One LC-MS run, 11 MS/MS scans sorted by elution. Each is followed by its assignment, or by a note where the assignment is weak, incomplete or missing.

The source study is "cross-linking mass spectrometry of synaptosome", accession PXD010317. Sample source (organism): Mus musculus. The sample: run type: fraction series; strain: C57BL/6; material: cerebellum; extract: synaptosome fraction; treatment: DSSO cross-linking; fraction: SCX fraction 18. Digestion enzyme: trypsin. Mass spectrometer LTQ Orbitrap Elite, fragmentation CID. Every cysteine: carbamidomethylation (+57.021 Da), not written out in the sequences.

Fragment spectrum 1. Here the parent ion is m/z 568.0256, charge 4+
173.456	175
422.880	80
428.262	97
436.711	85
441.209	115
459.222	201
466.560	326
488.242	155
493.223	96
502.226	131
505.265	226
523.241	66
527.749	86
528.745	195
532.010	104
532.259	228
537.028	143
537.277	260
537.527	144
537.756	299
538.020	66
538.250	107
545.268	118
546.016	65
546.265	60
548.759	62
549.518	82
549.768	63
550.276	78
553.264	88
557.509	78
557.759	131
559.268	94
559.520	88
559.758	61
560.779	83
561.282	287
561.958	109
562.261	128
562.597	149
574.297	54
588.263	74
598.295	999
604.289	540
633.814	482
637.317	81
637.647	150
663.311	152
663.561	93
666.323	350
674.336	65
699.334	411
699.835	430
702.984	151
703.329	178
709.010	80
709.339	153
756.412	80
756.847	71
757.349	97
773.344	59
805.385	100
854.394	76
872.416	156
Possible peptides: {"GSQSVEGAGVMAGEPPSHSSGGRK": "strong"}
Chemical formula: C91H149N31O35S; Precursor error: +7.9 ppm; Intensity explained: 56%; Source protein: WASH complex subunit 2 (Washc2, Q6PGL7); Protein positions: 1136-1159; Organism: Mus musculus; Measured neutral mass: 2268.073 Da; Residues the ladder does not order: G1-S2, G7-G9, G13-E14, P15-K24
Ion assignments: y13^3+ 422.880, b5-H2O 441.209, b5 459.222, y14^3+ 466.560, y10^2+ 505.265, y22^4+ 532.010, y22^4+ isotope 532.259, y11-H2O^2+ 560.779, y18^3+ 561.282, y6-NH3 574.297, b6 588.263, y12^2+ 598.295, y19^3+ 604.289, y13^2+ 633.814, y20^3+ 637.317, y20^3+ isotope 637.647, y21^3+ 666.323, y14^2+ 699.334, y14^2+ isotope 699.835, y22^3+ 709.010, y22^3+ isotope 709.339, b9 773.344, b10-H2O 854.394, b10 872.416

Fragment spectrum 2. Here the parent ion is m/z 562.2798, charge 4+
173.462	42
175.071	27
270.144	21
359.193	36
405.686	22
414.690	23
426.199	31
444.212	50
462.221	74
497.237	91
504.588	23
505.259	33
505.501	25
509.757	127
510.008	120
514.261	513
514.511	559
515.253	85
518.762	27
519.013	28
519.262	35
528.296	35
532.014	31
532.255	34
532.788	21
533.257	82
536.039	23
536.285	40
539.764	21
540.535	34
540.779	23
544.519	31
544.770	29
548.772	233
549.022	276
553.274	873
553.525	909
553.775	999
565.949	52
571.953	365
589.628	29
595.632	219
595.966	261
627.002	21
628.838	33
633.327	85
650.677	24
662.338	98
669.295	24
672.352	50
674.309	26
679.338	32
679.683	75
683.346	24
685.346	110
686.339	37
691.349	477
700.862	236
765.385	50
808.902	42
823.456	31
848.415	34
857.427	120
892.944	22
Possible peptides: {"SSSSLAPSEGSSDGERTLHTLK": "strong"}
Chemical formula: C91H152N28O38; Precursor error: +3.5 ppm; Intensity explained: 30%; Source protein: Protein unc-13 homolog C (Unc13c, Q8K0T7); Protein positions: 153-174; Organism: Mus musculus; Measured neutral mass: 2245.090 Da; Residues the ladder does not order: S12-K22
Ion assignments: b2 175.071, int SSLA 359.193, b5-H2O 444.212, b5 462.221, y20^4+ 518.762, y20^4+ isotope 519.013, y20^4+ 2nd isotope 519.262, b6 533.257, y16^3+ 571.953, y17^3+ 595.632, y17^3+ isotope 595.966, y11^2+ 628.838, y18^3+ 633.327, y19^3+ 662.338, y12^2+ 672.352, y20^3+ 691.349, y13^2+ 700.862, y14^2+ 765.385, y15^2+ 808.902, y16-H2O^2+ 848.415, y16^2+ 857.427, y17^2+ 892.944

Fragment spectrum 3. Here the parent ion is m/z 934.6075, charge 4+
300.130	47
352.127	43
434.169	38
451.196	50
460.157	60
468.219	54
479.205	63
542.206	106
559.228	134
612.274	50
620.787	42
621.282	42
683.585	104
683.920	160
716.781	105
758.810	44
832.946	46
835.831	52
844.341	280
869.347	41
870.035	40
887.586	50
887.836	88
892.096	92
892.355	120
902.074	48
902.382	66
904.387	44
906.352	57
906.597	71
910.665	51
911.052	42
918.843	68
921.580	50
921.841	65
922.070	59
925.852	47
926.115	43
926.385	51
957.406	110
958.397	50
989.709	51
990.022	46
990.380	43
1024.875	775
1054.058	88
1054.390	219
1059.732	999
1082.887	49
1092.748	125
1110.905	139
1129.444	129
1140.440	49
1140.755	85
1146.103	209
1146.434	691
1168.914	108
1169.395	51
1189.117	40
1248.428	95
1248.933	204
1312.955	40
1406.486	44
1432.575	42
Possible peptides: {"NGQCVPNRWQCDGDPDCEDGSDESPEQCHMR": "strong"}
Chemical formula: C144H215N49O59S5; Precursor error: +2.0 ppm; Intensity explained: 65%; Source protein: Very low-density lipoprotein receptor (Vldlr, P98156); Protein positions: 81-111; Organism: Mus musculus; Measured neutral mass: 3734.401 Da; Residues the ladder does not order: N1-Q3, P6-Q10, C11-D12, G13-D14, P15-D16, C17-D19, G20-S24, P25-R31
Ion assignments: b3 300.130, b4 460.157, y7^2+ 479.205, b5-NH3 542.206, b5 559.228, b10-NH3^2+ 612.274, b10^2+ 620.787, y17^3+ 683.585, y17^3+ isotope 683.920, y12^2+ 716.781, b14-NH3^2+ 835.831, b14^2+ 844.341, y15^2+ 918.843, y7 957.406, y17^2+ 1024.875, y26^3+ 1059.732, y27^3+ 1092.748, y19^2+ 1110.905, y28^3+ 1146.103, y28^3+ isotope 1146.434, y21^2+ 1248.428, y21^2+ isotope 1248.933, y12 1432.575

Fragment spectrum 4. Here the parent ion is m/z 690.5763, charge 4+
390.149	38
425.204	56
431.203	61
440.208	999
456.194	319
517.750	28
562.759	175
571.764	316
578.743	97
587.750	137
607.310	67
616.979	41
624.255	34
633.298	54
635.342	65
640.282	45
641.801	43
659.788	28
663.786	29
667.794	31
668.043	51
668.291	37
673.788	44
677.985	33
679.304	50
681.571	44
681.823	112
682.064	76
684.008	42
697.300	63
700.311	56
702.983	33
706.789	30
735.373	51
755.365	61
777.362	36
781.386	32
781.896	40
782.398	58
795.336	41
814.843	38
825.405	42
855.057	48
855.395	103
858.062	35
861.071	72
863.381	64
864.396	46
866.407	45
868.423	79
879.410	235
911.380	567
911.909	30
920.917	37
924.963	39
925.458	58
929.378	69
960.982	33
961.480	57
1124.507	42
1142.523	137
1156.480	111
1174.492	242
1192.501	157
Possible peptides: {"GLSRQETFDSETQESRDSAYVEPK": "weak"}
Measured neutral mass: 2758.276 Da
Ion assignments: b9^2+ 517.750, y5 635.342, b12-NH3^2+ 667.794, b12-NH3^2+ isotope 668.291, y13^2+ 755.365, y16-H2O^2+ 911.909, y16^2+ 920.917

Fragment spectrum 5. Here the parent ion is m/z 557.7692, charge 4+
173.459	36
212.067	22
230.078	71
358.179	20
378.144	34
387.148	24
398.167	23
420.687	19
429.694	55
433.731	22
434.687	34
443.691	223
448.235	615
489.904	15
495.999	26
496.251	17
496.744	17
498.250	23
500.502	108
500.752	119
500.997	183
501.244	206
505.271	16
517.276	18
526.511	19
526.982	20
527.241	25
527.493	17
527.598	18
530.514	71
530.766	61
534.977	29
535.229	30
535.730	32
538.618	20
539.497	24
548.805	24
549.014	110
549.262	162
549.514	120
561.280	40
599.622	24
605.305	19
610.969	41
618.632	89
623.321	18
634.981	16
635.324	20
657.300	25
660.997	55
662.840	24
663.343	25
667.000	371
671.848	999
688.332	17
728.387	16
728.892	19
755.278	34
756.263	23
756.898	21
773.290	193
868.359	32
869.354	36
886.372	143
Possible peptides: {"DNPAGCTGLPSYSEHPTLRR": "strong"}
Chemical formula: C93H146N30O32S; Precursor error: +1.6 ppm; Intensity explained: 59%; Source protein: NHS-like protein 2 (Nhsl2, B1AXH1); Protein positions: 445-464; Organism: Mus musculus; Measured neutral mass: 2227.048 Da; Residues the ladder does not order: D1-N2, P3-A4, G5-C6, S11-R20
Ion assignments: b2-H2O 212.067, b2 230.078, b4 398.167, y11^3+ 448.235, y18^4+ 500.502, y18^4+ isotope 500.752, y14^3+ 538.618, y16^3+ 610.969, y10^2+ 623.321, y11-H2O^2+ 662.840, y11-H2O^2+ isotope 663.343, y18^3+ 667.000, y11^2+ 671.848, y12^2+ 728.387, y12^2+ isotope 728.892, b8-H2O 755.278, b8-NH3 756.263, y13^2+ 756.898, b8 773.290, b9-H2O 868.359, b9-NH3 869.354, b9 886.372

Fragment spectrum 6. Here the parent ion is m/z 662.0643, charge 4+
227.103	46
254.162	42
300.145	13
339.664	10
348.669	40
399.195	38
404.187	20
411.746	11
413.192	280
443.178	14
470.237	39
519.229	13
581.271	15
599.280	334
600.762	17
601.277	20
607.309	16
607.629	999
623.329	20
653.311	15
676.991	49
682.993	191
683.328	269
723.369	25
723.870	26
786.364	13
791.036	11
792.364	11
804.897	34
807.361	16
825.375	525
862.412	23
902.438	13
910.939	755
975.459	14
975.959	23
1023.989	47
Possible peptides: {"RPSEEPEPDYEAIQTLNREDEK": "strong"}
Chemical formula: C111H173N31O44; Precursor error: +1.1 ppm; Intensity explained: 95%; Source protein: Phosphoprotein associated with glycosphingolipid-enriched microdomains 1 (Pag1, Q3U1F9); Protein positions: 377-398; Organism: Mus musculus; Measured neutral mass: 2644.228 Da; Residues the ladder does not order: R1-P2, S3-E4, E11-A12, I13-K22
Ion assignments: int EP 227.103, b2 254.162, b5^2+ 300.145, b6-H2O^2+ 339.664, b6^2+ 348.669, b7-H2O^2+ 404.187, b7^2+ 413.192, int PSEE 443.178, b4 470.237, b9^2+ 519.229, b5-H2O 581.271, b5 599.280, b10^2+ 600.762, y15^3+ 607.629, y10^2+ 623.329, y17^3+ 682.993, y17^3+ isotope 683.328, y12^2+ 723.369, y12^2+ isotope 723.870, y13^2+ 804.897, b7-H2O 807.361, b7 825.375, y14^2+ 862.412, y15^2+ 910.939, y16^2+ 975.459, y16^2+ isotope 975.959, y17^2+ 1023.989

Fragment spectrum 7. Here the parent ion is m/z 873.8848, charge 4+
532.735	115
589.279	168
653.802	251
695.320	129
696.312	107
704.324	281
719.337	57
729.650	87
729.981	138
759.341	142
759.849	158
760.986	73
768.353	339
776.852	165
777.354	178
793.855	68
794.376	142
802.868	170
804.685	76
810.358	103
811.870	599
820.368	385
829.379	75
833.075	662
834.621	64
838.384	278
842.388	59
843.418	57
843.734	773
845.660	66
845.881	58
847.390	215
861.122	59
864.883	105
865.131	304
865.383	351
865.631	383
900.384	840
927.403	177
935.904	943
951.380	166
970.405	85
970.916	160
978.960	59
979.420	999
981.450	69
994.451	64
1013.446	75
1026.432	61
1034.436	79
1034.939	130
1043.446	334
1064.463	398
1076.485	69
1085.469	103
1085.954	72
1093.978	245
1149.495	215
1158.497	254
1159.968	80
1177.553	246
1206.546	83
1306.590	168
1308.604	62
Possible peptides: {"RGSDASDFDLLETQSACSDTSESSAAGGQGSSRR": "strong"}
Chemical formula: C135H218N46O61S; Precursor error: +0.3 ppm; Intensity explained: 69%; Source protein: Microtubule-actin cross-linking factor 1, isoforms 6/7 (Macf1, Q69ZZ9); Protein positions: 3245-3278; Organism: Mus musculus; Measured neutral mass: 3491.510 Da; Residues the ladder does not order: R1-D9, T20-R34
Ion assignments: b10^2+ 532.735, b11^2+ 589.279, b12^2+ 653.802, b13-H2O^2+ 695.320, b13^2+ 704.324, y15^2+ 719.337, y22^3+ 729.650, y22^3+ isotope 729.981, b14-H2O^2+ 759.341, b14-NH3^2+ 759.849, b14^2+ 768.353, y16^2+ 776.852, y16^2+ isotope 777.354, b15-H2O^2+ 802.868, y24^3+ 810.358, b15^2+ 811.870, y17^2+ 820.368, b16-H2O^2+ 838.384, b16^2+ 847.390, y18^2+ 900.384, b17^2+ 927.403, y19^2+ 935.904, b9 951.380, y20-H2O^2+ 970.405, b18^2+ 970.916, y20^2+ 979.420, y21-H2O^2+ 1034.436, y21-NH3^2+ 1034.939, y21^2+ 1043.446, b10 1064.463, y22-NH3^2+ 1085.469, y22^2+ 1093.978, y23-H2O^2+ 1149.495, y23^2+ 1158.497, b11 1177.553, b12 1306.590

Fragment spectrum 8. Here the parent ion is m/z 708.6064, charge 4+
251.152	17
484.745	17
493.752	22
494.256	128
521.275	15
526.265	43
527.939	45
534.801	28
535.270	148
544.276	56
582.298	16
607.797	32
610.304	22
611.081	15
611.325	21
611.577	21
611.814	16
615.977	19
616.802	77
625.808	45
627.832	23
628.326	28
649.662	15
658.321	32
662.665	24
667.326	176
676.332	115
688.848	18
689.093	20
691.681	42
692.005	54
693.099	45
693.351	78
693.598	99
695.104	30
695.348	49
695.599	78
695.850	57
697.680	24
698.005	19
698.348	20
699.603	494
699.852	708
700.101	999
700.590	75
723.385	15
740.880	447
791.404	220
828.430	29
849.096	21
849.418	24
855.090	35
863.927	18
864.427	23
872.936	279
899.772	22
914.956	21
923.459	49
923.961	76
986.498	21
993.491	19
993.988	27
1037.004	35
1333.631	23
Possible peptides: {"LHEFTISGTTYTPEGEVRQGEQPVR": "strong"}
Chemical formula: C123H191N35O42; Precursor error: +2.8 ppm; Intensity explained: 41%; Source protein: Sarcoplasmic/endoplasmic reticulum calcium ATPase 3 (Atp2a3, Q64518); Protein positions: 379-403; Organism: Mus musculus; Measured neutral mass: 2830.396 Da; Residues the ladder does not order: L1-H2, E3-I6, P13-E14, G15-E16, V17-R25
Ion assignments: b2 251.152, b9-H2O^2+ 484.745, b9^2+ 493.752, y13^3+ 494.256, y14^3+ 527.939, y9^2+ 534.801, b10-H2O^2+ 535.270, b10^2+ 544.276, y15^3+ 582.298, b5-H2O 610.304, y16^3+ 615.977, b11-H2O^2+ 616.802, b11^2+ 625.808, y11^2+ 627.832, y17^3+ 649.662, b12-H2O^2+ 667.326, b12^2+ 676.332, y19^3+ 697.680, b6-H2O 723.385, y13^2+ 740.880, y14^2+ 791.404, b7 828.430, y15-H2O^2+ 863.927, y15-NH3^2+ 864.427, y15^2+ 872.936, y16-NH3^2+ 914.956, y16^2+ 923.459, y16^2+ isotope 923.961, b9 986.498, y18-H2O^2+ 993.491, y18-NH3^2+ 993.988, y19-H2O^2+ 1037.004

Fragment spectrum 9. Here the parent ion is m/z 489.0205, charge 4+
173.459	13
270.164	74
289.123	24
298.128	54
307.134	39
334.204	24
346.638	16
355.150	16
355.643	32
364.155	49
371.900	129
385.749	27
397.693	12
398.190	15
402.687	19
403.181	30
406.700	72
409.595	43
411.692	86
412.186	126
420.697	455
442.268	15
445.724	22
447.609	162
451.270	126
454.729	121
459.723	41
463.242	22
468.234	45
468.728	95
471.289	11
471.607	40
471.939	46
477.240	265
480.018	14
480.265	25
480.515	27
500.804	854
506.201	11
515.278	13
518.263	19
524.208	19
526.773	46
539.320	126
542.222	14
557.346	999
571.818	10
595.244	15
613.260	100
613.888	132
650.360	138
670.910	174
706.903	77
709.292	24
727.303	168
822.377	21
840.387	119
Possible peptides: {"EHSSTANIIVMSLPVARK": "strong"}
Chemical formula: C84H145N25O26S; Precursor error: +0.8 ppm; Intensity explained: 82%; Source protein: Solute carrier family 12 member 2 (Slc12a2, P55012); Protein positions: 1151-1168; Organism: Mus musculus; Measured neutral mass: 1952.053 Da; Residues the ladder does not order: E1-T5, S12-K18
Ion assignments: b6-H2O^2+ 298.128, b6^2+ 307.134, y9^3+ 334.204, b7-H2O^2+ 355.150, b7-NH3^2+ 355.643, b7^2+ 364.155, y10^3+ 371.900, y7^2+ 385.749, y11^3+ 409.595, b8-H2O^2+ 411.692, b8-NH3^2+ 412.186, b8^2+ 420.697, y8-H2O^2+ 442.268, y12^3+ 447.609, y8^2+ 451.270, b9-H2O^2+ 468.234, b9-NH3^2+ 468.728, y13^3+ 471.289, b9^2+ 477.240, y9^2+ 500.804, b10-NH3^2+ 518.263, b5-H2O 524.208, b10^2+ 526.773, b5 542.222, y10^2+ 557.346, b6-H2O 595.244, b6 613.260, y11^2+ 613.888, y12^2+ 670.910, b7-H2O 709.292, b7 727.303, b8-H2O 822.377, b8 840.387

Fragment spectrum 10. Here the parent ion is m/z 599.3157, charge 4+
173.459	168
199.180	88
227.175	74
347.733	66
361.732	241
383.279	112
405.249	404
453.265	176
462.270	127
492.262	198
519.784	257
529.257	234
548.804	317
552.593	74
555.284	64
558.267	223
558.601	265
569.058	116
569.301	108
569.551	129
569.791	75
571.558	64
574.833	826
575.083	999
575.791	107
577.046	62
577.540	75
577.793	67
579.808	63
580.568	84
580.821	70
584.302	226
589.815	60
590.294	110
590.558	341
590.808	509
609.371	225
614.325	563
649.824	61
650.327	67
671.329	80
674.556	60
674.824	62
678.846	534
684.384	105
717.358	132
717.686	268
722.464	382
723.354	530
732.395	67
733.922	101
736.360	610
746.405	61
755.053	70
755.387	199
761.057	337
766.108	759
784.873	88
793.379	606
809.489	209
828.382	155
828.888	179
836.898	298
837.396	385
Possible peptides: {"ILRPELSNDEMLSLHEELQK": "very strong"}
Chemical formula: C103H172N28O35S; Precursor error: +3.2 ppm; Intensity explained: 54%; Source protein: Sorting nexin-14 (Snx14, Q8BHY8); Protein positions: 403-422; Organism: Mus musculus; Measured neutral mass: 2393.234 Da; Residues the ladder does not order: P4-E5, S13-K20
Ion assignments: a2 199.180, b2 227.175, b6^2+ 361.732, b3 383.279, b7^2+ 405.249, b8-H2O^2+ 453.265, b8^2+ 462.270, y8^2+ 492.262, b9^2+ 519.784, y13^3+ 529.257, y9^2+ 548.804, y14^3+ 558.267, y14^3+ isotope 558.601, b10-NH3^2+ 575.791, b10^2+ 584.302, b5 609.371, y10^2+ 614.325, b11^2+ 649.824, b11^2+ isotope 650.327, y17^3+ 671.329, y11^2+ 678.846, b6 722.464, y12^2+ 736.360, y19^3+ 761.057, y13-NH3^2+ 784.873, y13^2+ 793.379, b7 809.489, y14-NH3^2+ 828.382, y14-NH3^2+ isotope 828.888, y14^2+ 836.898, y14^2+ isotope 837.396

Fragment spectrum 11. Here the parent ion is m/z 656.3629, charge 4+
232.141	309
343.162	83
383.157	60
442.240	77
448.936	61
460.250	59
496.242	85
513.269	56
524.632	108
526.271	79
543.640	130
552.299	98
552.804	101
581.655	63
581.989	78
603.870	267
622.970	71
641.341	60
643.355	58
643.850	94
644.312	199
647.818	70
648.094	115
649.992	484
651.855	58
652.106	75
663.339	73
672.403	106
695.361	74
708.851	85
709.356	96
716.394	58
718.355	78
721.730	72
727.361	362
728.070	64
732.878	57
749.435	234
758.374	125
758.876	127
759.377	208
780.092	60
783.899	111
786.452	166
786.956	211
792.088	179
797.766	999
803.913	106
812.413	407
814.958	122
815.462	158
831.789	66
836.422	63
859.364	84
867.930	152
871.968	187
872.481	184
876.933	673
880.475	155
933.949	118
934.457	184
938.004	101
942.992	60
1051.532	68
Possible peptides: {"(+42.01)-SGVRPPIMNGPMHPRPLVALLDGR": "strong"}
Chemical formula: C115H192N36O30S2; Precursor error: +6.8 ppm; Intensity explained: 43%; Source protein: C-terminal-binding protein 1 (Ctbp1, A0A0J9YU62); Protein positions: 2-25; Organism: Mus musculus; Measured neutral mass: 2621.422 Da; Residues the ladder does not order: G2-R4, P5-I7, P11-M12, P14-L20, L21-D22, G23-R24
Ion assignments: y2 232.141, b4 442.240, y4 460.250, y14^3+ 524.632, b10^2+ 526.271, y15^3+ 543.640, y16^3+ 581.655, y16^3+ isotope 581.989, y11^2+ 603.870, p-H2O^4+ 651.855, p-NH3^4+ 652.106, y12^2+ 672.403, b13^2+ 708.851, b13^2+ isotope 709.356, b20^3+ 721.730, b7 749.435, y14^2+ 786.452, y14^2+ isotope 786.956, b22^3+ 797.766, y15^2+ 814.958, y15^2+ isotope 815.462, y23^3+ 831.789, y16^2+ 871.968, b8 880.475, b10 1051.532